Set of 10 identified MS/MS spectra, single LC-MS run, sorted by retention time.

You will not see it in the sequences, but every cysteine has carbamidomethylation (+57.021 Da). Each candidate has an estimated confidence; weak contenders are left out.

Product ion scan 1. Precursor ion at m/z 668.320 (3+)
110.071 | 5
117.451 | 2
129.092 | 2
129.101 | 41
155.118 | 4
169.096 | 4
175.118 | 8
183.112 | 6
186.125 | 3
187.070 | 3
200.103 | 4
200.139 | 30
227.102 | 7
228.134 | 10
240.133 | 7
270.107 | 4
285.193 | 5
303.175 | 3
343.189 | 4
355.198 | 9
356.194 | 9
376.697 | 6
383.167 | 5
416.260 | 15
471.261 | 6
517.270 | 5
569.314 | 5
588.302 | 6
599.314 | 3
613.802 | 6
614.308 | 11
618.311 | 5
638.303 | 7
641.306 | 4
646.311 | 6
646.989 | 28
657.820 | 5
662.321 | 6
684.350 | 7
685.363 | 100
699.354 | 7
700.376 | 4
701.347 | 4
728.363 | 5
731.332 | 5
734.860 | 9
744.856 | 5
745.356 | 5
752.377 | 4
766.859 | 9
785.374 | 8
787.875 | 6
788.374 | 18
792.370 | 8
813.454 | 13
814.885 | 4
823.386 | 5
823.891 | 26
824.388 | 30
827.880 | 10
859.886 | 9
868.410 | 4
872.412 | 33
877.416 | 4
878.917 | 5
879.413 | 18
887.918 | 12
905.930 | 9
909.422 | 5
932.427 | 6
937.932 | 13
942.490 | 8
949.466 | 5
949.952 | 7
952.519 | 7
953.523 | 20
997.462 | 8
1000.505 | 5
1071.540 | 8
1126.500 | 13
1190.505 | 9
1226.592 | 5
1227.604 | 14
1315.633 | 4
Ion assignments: y1 +R at 175.118 | y2 +Q at 303.175 | y3 +I at 416.260 | y5 +GD at 588.302 | y6 +P at 685.363 | y6^2+ at 343.189 | y7 +K at 813.454 | y8 +E at 942.490 | y9 +E at 1071.540 | y11^2+ +GM[+15.9949] at 638.303 | y13^2+ +GE at 731.332 | y14^2+ +A at 766.859 | y16^2+ +AD at 859.886 | y17^2+ +V at 909.422 | y18^2+ +G at 937.932 | b2 +KG at 186.125 | b3 +V at 285.193 | b5 +AD at 471.261 | b7 +AG at 599.314 | b8 +E at 728.363 | b9 +G at 785.374 | b10 +M[+15.9949] at 932.427 | b12 +EE at 1190.505 | y14-64^2+ at 734.860 | y17-64^2+ at 877.416 | b2-17 at 169.096 | b10-64 at 868.410 | b11-64 at 997.462 | b12-64 at 1126.500 | b18-18^2+ at 905.930 | prec-64^3+ at 646.989 | prec-18^3+ at 662.321 | int. PGD at 270.107 | int. EKP at 355.198
Peptide: KGVADAGEGM[+15.9949]EEKPGDIQR
Match confidence: 0.99
Chemical formula: C81H135N25O32S
Explained intensity: 43%
Bonds covered: 16 of 18
From protein: Uncharacterized protein (TGME49_217680, S8EUV4)
Residues: 762-780
Species: Toxoplasma gondii
Precursor neutral mass: 2001.938 Da
Probable co-eluting peptide: NLQASSSSPEKPEESPASR/3 at m/z 667.66, with b2 at 228.134 | b3 at 356.194 | y5 at 517.270 | y6 at 646.311 | b9 at 872.412 | y9 at 1000.505

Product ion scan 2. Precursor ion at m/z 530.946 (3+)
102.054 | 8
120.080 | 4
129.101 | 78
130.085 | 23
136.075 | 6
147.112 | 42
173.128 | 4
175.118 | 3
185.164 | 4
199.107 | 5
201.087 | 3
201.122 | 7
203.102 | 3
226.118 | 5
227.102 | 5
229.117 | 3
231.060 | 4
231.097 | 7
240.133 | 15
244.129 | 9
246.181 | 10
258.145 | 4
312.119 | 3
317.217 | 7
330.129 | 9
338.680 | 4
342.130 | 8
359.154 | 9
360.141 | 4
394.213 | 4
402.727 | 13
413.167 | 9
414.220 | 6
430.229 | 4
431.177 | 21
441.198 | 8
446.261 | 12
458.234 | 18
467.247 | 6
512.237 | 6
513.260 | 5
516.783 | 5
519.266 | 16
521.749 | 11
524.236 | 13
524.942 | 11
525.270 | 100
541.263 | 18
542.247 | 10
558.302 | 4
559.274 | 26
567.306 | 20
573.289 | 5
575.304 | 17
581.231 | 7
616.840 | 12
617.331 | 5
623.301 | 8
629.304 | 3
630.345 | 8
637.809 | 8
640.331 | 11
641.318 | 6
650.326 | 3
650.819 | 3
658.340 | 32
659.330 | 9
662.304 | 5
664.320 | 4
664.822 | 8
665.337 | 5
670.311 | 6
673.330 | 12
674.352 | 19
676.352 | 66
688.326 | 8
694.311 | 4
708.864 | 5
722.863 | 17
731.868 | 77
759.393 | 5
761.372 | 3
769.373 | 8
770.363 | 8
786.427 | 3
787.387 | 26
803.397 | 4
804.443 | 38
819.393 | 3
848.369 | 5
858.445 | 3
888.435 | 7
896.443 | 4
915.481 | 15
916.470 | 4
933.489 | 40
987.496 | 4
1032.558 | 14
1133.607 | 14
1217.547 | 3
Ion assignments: y1 +K at 147.112 | y2 +V at 246.181 | y3 +A at 317.217 | y4 +E at 446.261 | y5 +E at 575.304 | y6 +T at 676.352 | y6^2+ at 338.680 | y7 +K at 804.443 | y7^2+ at 402.727 | y8 +E at 933.489 | y8^2+ at 467.247 | y9 +V at 1032.558 | y9^2+ at 516.783 | y10 +T at 1133.607 | y10^2+ at 567.306 | y11^2+ +V at 616.840 | y12^2+ +D at 674.352 | y13^2+ +D at 731.868 | b2 +KD at 244.129 | b3 +D at 359.154 | b5 +VT at 559.274 | b6 +V at 658.340 | b7 +E at 787.387 | b8 +K at 915.481 | b10^2+ +TE at 573.289 | b11^2+ +E at 637.809 | b12^2+ +A at 673.330 | b13^2+ +V at 722.863 | y1-18 at 129.101 | y1-17 at 130.085 | y6-17 at 659.330 | y7-18 at 786.427 | y7-17^2+ at 394.213 | y8-17 at 916.470 | y10-18^2+ at 558.302 | b2-18 at 226.118 | b2-17 at 227.102 | b3-17 at 342.130 | b4-17 at 441.198 | b5-18 at 541.263 | b5-17 at 542.247 | b6-18 at 640.331 | b6-17 at 641.318 | b7-18 at 769.373 | b7-17 at 770.363 | b11-17^2+ at 629.304 | b12-18^2+ at 664.320 | b12-17^2+ at 664.822 | a6 at 630.345 | a7 at 759.393 | prec-18^3+ at 524.942 | prec-17^3+ at 525.270 | int. VT-28 at 173.128 | int. EA at 201.087 | int. VT at 201.122 | int. TE-28 at 203.102 | int. VE at 229.117 | int. DD at 231.060 | int. TE at 231.097 | int. EK-18 at 240.133 | int. EK at 258.145 | int. DDV at 330.129 | int. TEE at 360.141 | int. DDVT at 431.177 | immonium E at 102.054
Peptide: KDDVTVEKTEEAVK
Match confidence: 0.99
Chemical formula: C67H115N17O27
Explained intensity: 83%
Bonds covered: 13 of 13
From protein: Uncharacterized protein (TGME49_248740, S8G0I2)
Residues: 426-439
Species: Toxoplasma gondii
Precursor neutral mass: 1589.816 Da

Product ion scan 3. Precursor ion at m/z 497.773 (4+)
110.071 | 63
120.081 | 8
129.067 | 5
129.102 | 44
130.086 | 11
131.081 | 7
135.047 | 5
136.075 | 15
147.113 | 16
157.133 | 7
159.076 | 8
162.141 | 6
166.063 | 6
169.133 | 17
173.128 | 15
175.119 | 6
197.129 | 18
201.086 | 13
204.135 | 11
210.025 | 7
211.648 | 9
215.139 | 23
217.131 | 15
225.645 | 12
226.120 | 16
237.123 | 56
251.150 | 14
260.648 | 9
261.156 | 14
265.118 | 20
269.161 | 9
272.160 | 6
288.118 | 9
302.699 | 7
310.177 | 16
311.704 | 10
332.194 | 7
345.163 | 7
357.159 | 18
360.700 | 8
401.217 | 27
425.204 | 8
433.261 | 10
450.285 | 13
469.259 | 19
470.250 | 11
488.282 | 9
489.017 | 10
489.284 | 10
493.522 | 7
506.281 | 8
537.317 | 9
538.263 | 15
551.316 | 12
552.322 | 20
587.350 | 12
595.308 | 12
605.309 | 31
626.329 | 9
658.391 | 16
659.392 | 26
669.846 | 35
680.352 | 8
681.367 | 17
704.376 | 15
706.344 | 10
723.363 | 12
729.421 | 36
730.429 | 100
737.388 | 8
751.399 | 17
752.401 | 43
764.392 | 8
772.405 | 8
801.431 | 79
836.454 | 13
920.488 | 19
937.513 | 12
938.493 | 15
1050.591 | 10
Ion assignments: y1 +K at 147.113 | y2 +N at 261.156 | y2^2+ at 131.081 | y3 +A at 332.194 | y5 +CL at 605.309 | y6 +V at 704.376 | y7 +P at 801.431 | y7^2+ at 401.217 | y8 +H at 938.493 | y11^2+ +AEL at 626.329 | y12^2+ +S at 669.846 | b4 at 450.285 | b4^2+ at 225.645 | b5 +S at 537.317 | b5^2+ at 269.161 | b9 at 937.513 | b9^2+ at 469.259 | b10 +L at 1050.591 | b14^2+ at 772.405 | y1-18 at 129.102 | y1-17 at 130.086 | b4-17 at 433.261 | b4-17^2+ at 217.131 | b5-17^2+ at 260.648 | b9-17 at 920.488 | prec-17^4+ at 493.522 | int. LSA at 272.160 | int. SAE at 288.118 | int. PVC at 357.159 | immonium H at 110.071
Peptide: KAIHSLSAELHPVCLANK
Match confidence: 0.99
Chemical formula: C87H146N26O25S
Explained intensity: 42%
Bonds covered: 13 of 17
From protein: Transmembrane protein (TGME49_225330, S8G5S4)
Residues: 505-522
Species: Toxoplasma gondii
Precursor neutral mass: 1987.063 Da
Probable co-eluting peptide: TYAAVEALR/2 at m/z 497.27, with y1 at 175.119 | b2 at 265.118 | y4 at 488.282 | y5 at 587.350 | y6 at 658.391 | b7 at 706.344

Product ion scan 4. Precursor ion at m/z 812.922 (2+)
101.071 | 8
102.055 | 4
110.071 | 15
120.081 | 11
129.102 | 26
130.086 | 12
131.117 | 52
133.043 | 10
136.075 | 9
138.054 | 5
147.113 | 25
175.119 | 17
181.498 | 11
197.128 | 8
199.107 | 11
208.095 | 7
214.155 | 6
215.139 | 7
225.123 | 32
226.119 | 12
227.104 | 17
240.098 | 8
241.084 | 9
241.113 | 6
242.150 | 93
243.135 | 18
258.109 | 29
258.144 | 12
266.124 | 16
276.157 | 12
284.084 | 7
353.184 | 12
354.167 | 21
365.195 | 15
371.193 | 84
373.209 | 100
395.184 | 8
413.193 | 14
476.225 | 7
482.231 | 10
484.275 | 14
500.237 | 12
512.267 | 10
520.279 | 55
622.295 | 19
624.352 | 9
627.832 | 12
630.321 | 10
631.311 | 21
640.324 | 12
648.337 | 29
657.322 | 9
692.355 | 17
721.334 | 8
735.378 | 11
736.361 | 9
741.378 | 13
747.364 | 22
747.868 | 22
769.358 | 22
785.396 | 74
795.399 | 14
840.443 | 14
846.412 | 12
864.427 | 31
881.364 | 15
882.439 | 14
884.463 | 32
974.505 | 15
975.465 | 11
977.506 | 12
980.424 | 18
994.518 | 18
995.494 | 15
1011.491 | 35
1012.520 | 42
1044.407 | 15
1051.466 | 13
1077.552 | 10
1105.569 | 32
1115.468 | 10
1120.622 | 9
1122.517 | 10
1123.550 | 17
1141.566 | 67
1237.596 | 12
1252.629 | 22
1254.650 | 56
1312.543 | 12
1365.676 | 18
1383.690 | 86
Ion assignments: y1 +K at 147.113 | y2 +E at 276.157 | y3 +P at 373.209 | y4 +F at 520.279 | y5 +Q at 648.337 | y6 +H at 785.396 | y7 +V at 884.463 | y8 +Q at 1012.520 | y9 +E at 1141.566 | y10 +L at 1254.650 | y10^2+ at 627.832 | y11 +E at 1383.690 | y11^2+ at 692.355 | b2 +LQ at 242.150 | b3 +E at 371.193 | b4 +L at 484.275 | b6 +EQ at 741.378 | b7 +V at 840.443 | b8 +H at 977.506 | b9 +Q at 1105.569 | b10 +F at 1252.629 | y1-18 at 129.102 | y1-17 at 130.086 | y2-18 at 258.144 | y5-18 at 630.321 | y5-17 at 631.311 | y8-18 at 994.518 | y8-17 at 995.494 | y9-18 at 1123.550 | y11-18 at 1365.676 | y12-18^2+ at 747.364 | y12-17^2+ at 747.868 | b2-17 at 225.123 | b3-18 at 353.184 | b3-17 at 354.167 | a2 at 214.155 | int. PE-28 at 199.107 | int. EL-28 at 215.139 | int. PE at 227.104 | int. QE-18 at 240.098 | int. EL at 243.135 | int. QE at 258.109 | int. HQ at 266.124 | int. QVH at 365.195 | int. HQF at 413.193 | int. QELE at 500.237 | immonium Q at 101.071 | immonium E at 102.055 | immonium H at 110.071 | immonium F at 120.081
Peptide: LQELEQVHQFPEK
Match confidence: 0.99
Chemical formula: C73H113N19O23
Explained intensity: 71%
Bonds covered: 11 of 12
From protein: Aquarius, putative (TGME49_314410, S8G2P7)
Residues: 972-984
Species: Toxoplasma gondii
Precursor neutral mass: 1623.829 Da

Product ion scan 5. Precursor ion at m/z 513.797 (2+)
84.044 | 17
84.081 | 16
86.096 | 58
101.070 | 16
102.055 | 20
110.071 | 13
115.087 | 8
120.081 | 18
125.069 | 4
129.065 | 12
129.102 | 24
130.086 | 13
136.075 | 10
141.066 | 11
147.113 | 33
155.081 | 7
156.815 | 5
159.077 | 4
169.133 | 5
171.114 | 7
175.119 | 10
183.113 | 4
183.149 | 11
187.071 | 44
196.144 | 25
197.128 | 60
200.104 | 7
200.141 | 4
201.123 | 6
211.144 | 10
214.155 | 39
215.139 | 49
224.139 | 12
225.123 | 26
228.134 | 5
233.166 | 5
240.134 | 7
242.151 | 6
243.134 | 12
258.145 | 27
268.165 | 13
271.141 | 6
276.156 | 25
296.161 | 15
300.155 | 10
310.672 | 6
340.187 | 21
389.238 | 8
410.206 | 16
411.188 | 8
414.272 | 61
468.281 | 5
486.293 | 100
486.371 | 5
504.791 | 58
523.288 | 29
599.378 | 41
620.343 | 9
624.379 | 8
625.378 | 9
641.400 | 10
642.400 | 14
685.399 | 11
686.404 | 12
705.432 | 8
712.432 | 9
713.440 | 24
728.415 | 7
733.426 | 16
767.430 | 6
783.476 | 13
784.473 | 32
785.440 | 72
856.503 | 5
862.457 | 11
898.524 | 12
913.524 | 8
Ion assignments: y1 +K at 147.113 | y2 +E at 276.156 | y3 +I at 389.238 | y4 +P at 486.293 | y5 +L at 599.378 | y6 +E at 728.415 | y7 +G at 785.440 | y8 +L at 898.524 | b2 +QL at 242.151 | y1-18 at 129.102 | y1-17 at 130.086 | y2-18 at 258.145 | y4-18 at 468.281 | y7-18 at 767.430 | b2-18 at 224.139 | b2-17 at 225.123 | b4-18 at 410.206 | b4-17 at 411.188 | b5-18 at 523.288 | b6-18 at 620.343 | b7-18 at 733.426 | b8-18 at 862.457 | a1 at 101.070 | a2 at 214.155 | prec-18^2+ at 504.791 | int. GE-28 at 159.077 | int. LG at 171.114 | int. LP-28 at 183.149 | int. GE at 187.071 | int. LP at 211.144 | int. LGE at 300.155 | int. ELP at 340.187 | immonium E-18 at 84.044 | immonium K-17 at 84.081 | immonium L/I at 86.096 | immonium E at 102.055
Peptide: QLGELPIEK
Match confidence: 0.99
Chemical formula: C46H79N11O15
Explained intensity: 60%
Bonds covered: 8 of 8
From protein: Nucleolar protein 56 (TGME49_247470, A0A125YGZ7)
Residues: 151-159
Species: Toxoplasma gondii
Precursor neutral mass: 1025.579 Da
Probable co-eluting peptide: ELAAQVPGLK/2 at m/z 513.30, with b2 at 243.134 | y4 at 414.272 | y6 at 641.400 | y7 at 712.432 | y8 at 783.476

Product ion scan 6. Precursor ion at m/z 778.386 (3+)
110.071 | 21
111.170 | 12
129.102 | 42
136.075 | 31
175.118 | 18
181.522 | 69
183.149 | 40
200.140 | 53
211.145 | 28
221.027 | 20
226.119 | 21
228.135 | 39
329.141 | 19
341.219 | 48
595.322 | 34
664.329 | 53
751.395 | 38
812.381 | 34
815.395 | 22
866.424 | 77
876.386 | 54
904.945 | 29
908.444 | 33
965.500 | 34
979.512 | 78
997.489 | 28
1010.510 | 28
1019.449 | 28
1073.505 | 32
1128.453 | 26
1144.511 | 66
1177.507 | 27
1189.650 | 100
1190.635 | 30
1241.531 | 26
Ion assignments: y7 at 751.395 | y8 +D at 866.424 | y9 +I at 979.512 | y11 +PI at 1189.650 | y11^2+ at 595.322 | b7 at 815.395 | b10 +EEA at 1144.511 | y1-18 at 129.102
Peptide: KETEQAQEEAPIIDGTGELFK
Match confidence: 0.90
Chemical formula: C101H161N25O38
Explained intensity: 34%
Bonds covered: 5 of 20
From protein: Eukaryotic initiation factor-2 beta, putative (TGME49_235540, A0A125YH36)
Residues: 48-68
Species: Toxoplasma gondii
Precursor neutral mass: 2332.136 Da

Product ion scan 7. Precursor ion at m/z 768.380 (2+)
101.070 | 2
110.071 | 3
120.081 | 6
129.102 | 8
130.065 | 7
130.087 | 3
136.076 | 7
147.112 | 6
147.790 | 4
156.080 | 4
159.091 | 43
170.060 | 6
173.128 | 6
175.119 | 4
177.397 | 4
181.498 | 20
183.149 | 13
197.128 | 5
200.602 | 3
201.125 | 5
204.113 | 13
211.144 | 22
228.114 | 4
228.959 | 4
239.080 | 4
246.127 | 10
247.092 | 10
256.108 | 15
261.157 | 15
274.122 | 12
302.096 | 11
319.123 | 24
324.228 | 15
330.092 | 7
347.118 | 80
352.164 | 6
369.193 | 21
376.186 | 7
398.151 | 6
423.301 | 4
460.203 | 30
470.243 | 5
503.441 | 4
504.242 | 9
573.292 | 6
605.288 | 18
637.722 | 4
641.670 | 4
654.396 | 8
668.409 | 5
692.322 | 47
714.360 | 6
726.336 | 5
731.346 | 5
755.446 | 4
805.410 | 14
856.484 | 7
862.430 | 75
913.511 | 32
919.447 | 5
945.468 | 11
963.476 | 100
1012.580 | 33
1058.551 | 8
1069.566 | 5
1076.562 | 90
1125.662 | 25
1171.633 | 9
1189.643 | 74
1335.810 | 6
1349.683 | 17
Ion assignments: y1 +K at 147.112 | y3 +GG at 261.157 | y4 +D at 376.186 | y5 +Q at 504.242 | y6 +T at 605.288 | y7 +S at 692.322 | y8 +I at 805.410 | y9 +G at 862.430 | y10 +T at 963.476 | y11 +L at 1076.562 | y12 +I at 1189.643 | y13 +C at 1349.683 | b2 +WC at 347.118 | b3 +I at 460.203 | b4 +L at 573.292 | y1-18 at 129.102 | y1-17 at 130.087 | y10-18 at 945.468 | y11-18 at 1058.551 | y12-18 at 1171.633 | a2 at 319.123 | int. CI-28 at 246.127 | int. CI at 274.122 | immonium Q at 101.070 | immonium W at 159.091
Peptide: WCILTGISTQDGGK
Match confidence: 0.99
Chemical formula: C66H106N18O22S
Explained intensity: 64%
Bonds covered: 12 of 13
From protein: Clathrin heavy chain (TGME49_290950, S8G8J0)
Residues: 186-199
Species: Toxoplasma gondii
Precursor neutral mass: 1534.745 Da
Probable co-eluting peptide: TVPIIVGTTPTAPLR/2 at m/z 768.46, with y1 at 175.119 | b2 at 201.125 | y6 at 654.396 | y7 at 755.446 | y9 at 913.511 | y10 at 1012.580 | y11 at 1125.662 | y13 at 1335.810

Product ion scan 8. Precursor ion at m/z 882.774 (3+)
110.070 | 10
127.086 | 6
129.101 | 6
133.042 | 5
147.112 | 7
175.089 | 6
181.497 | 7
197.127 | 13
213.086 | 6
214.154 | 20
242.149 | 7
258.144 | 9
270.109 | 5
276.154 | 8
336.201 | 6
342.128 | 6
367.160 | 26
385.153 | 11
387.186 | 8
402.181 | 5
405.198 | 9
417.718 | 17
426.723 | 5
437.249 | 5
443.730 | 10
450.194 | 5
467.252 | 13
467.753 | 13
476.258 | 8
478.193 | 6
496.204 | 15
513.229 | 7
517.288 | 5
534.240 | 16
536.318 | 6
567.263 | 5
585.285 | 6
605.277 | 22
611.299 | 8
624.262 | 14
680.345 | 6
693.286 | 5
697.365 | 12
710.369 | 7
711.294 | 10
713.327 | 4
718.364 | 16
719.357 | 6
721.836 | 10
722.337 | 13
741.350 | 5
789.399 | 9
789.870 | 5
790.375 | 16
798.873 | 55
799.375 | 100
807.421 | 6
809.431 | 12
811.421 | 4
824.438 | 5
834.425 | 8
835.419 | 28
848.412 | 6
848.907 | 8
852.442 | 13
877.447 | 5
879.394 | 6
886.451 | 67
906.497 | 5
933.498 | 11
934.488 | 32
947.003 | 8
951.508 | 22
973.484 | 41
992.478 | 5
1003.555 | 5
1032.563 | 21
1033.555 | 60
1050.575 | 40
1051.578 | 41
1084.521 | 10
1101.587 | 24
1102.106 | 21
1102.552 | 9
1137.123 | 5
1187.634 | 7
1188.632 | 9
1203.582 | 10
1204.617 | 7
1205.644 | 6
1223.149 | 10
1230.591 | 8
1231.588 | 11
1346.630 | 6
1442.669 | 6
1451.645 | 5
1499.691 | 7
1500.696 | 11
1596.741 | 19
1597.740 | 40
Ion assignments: y1 +K at 147.112 | y2 +E at 276.154 | y3 +E at 405.198 | y4 +E at 534.240 | y5 +A at 605.277 | y6 +L at 718.364 | y7 +A at 789.399 | y8 +P at 886.451 | y8^2+ at 443.730 | y9 +S at 973.484 | y11 +EQ at 1230.591 | y13 +PD at 1442.669 | y13^2+ at 721.836 | y14 +G at 1499.691 | y15 +P at 1596.741 | y15^2+ at 798.873 | y16^2+ +V at 848.412 | b2 +QL at 242.149 | b3 +C at 402.181 | b7 at 852.442 | b7^2+ at 426.723 | b8 +V at 951.508 | b8^2+ at 476.258 | b9 +V at 1050.575 | y1-18 at 129.101 | y2-18 at 258.144 | y3-18 at 387.186 | y10-17 at 1084.521 | y13-17^2+ at 713.327 | y15-18^2+ at 789.870 | b3-17 at 385.153 | b6-18 at 697.365 | b7-18 at 834.425 | b7-17 at 835.419 | b7-18^2+ at 417.718 | b8-18 at 933.498 | b8-17 at 934.488 | b8-18^2+ at 467.252 | b9-18 at 1032.563 | b9-17 at 1033.555 | b11-17 at 1187.634 | a2 at 214.154 | int. VP at 197.127 | int. PD at 213.086 | int. GPD at 270.109 | int. HVV at 336.201 | int. PDE at 342.128 | int. PGPD at 367.160 | int. SLHV at 437.249 | int. PGPDE at 496.204 | int. PALAEE at 611.299 | int. PGPDEQ at 624.262 | immonium H at 110.070 | immonium C(cam) at 133.042 | b8-18^2+ M+1 at 467.753 | y13^2+ M+1 at 722.337 | y15^2+ M+1 at 799.375 | y16^2+ M+1 at 848.907 | b9 M+1 at 1051.578 | b11-17 M+1 at 1188.632 | y11 M+1 at 1231.588 | y14 M+1 at 1500.696
Peptide: QLCLSLHVVPGPDEQSPALAEEEK
Match confidence: 0.99
Chemical formula: C114H184N30O40S
Explained intensity: 76%
Bonds covered: 17 of 23
Precursor neutral mass: 2645.300 Da

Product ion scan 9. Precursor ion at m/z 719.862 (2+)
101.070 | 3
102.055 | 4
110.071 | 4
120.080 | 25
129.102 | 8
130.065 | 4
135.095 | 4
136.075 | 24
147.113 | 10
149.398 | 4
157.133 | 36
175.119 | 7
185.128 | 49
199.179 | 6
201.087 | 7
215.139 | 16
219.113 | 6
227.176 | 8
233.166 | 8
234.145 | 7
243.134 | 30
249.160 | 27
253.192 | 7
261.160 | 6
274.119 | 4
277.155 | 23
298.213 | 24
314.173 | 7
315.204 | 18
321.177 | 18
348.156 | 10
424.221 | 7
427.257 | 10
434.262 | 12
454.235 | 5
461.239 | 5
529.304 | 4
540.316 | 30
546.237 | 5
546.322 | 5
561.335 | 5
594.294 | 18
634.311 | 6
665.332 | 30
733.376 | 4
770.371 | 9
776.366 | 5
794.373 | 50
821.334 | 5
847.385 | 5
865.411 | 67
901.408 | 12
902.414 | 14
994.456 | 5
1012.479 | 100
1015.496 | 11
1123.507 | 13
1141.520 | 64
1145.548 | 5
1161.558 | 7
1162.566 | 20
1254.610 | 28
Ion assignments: y1 +K at 147.113 | y2 +S at 234.145 | y3 +S at 321.177 | y4 +I at 434.262 | y5 +C at 594.294 | y6 +A at 665.332 | y7 +E at 794.373 | y8 +A at 865.411 | y9 +F at 1012.479 | y10 +E at 1141.520 | y11 +L at 1254.610 | b2 +AL at 185.128 | b3 +L at 298.213 | b4 +E at 427.257 | y1-18 at 129.102 | y7-18 at 776.366 | y10-18 at 1123.507 | a2 at 157.133 | int. AE at 201.087 | int. LE-28 at 215.139 | int. FA at 219.113 | int. LL at 227.176 | int. LE at 243.134 | int. EFA at 348.156 | int. LEFA at 461.239 | immonium E at 102.055 | immonium F at 120.080
Peptide: ALLEFAEACISSK
Match confidence: 0.90
Chemical formula: C63H103N15O21S
Explained intensity: 67%
Bonds covered: 11 of 12
From protein: Transmembrane protein (TGME49_226580, S8G616)
Residues: 333-345
Species: Toxoplasma gondii
Precursor neutral mass: 1437.709 Da

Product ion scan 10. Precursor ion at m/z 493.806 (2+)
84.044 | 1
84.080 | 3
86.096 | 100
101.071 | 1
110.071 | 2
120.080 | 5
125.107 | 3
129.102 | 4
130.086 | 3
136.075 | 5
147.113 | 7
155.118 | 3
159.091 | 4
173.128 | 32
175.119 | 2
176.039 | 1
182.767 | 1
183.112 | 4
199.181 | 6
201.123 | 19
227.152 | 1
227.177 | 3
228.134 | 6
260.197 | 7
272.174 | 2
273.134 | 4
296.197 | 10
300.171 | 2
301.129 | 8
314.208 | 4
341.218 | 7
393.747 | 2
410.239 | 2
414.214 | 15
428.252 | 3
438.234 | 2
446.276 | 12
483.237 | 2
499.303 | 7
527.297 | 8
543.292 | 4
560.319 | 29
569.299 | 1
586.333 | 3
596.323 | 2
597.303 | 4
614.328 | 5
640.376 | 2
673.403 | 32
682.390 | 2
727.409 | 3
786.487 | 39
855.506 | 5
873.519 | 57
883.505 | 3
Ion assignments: y1 +K at 147.113 | y2 +L at 260.197 | y3 +W at 446.276 | y4 +N at 560.319 | y5 +I at 673.403 | y6 +L at 786.487 | y6^2+ at 393.747 | y7 +S at 873.519 | b2 +LS at 201.123 | b3 +L at 314.208 | b6 +INW at 727.409 | y1-18 at 129.102 | y1-17 at 130.086 | y4-17 at 543.292 | y7-18 at 855.506 | b2-18 at 183.112 | b3-18 at 296.197 | a2 at 173.128 | int. LI-28 at 199.181 | int. LI at 227.177 | int. IN at 228.134 | int. WL-28 at 272.174 | int. NW-28 at 273.134 | int. WL at 300.171 | int. NW at 301.129 | int. LIN at 341.218 | int. INW at 414.214 | int. SLIN at 428.252 | int. LINW at 527.297 | immonium K-17 at 84.080 | immonium L/I at 86.096 | immonium W at 159.091
Peptide: LSLINWLK
Match confidence: 0.99
Chemical formula: C48H79N11O11
Explained intensity: 88%
Bonds covered: 7 of 7
From protein: Q-cell neuroblast polarization protein (TGME49_280400, A0A125YSP7)
Residues: 726-733
Species: Toxoplasma gondii
Precursor neutral mass: 985.597 Da

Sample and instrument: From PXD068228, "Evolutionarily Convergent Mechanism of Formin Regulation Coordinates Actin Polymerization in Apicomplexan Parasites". The sample was obtained from Toxoplasma gondii ME49. Sample details: strain: ME49; extract: in-gel tryptic digest. The proteins underwent trypsin digestion. Data were collected on Orbitrap Eclipse.